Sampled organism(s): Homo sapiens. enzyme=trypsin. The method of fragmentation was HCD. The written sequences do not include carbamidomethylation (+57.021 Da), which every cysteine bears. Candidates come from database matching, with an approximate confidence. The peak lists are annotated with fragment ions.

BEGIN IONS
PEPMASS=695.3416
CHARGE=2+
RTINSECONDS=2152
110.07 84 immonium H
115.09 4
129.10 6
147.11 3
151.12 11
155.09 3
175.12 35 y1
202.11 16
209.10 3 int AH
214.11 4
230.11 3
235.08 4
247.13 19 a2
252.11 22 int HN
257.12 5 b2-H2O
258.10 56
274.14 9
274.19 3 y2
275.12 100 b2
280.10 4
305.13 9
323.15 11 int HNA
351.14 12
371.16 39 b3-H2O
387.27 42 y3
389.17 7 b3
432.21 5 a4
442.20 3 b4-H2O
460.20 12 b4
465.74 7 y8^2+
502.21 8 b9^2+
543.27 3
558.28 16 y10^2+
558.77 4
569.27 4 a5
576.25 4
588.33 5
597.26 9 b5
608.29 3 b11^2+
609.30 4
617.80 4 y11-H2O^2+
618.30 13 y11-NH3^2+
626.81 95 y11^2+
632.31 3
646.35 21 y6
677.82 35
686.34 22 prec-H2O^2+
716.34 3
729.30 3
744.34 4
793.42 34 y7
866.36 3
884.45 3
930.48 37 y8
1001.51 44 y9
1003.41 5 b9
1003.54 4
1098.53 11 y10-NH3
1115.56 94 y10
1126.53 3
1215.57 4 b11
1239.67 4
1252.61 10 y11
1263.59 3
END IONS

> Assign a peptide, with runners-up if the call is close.
HHNAHFGSDLVR, confident

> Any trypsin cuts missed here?
No, none.

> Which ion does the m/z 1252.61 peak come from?
The annotation at m/z 1252.61 is y11, which stands for the last 11 residues (HNAHFGSDLVR), charge 1+.

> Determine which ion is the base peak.
At m/z 275.12 the ion is b2, which denotes the first 2 residues (HH), charge 1+.

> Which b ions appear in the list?
b2, b3, b4, b5, b9 and b11.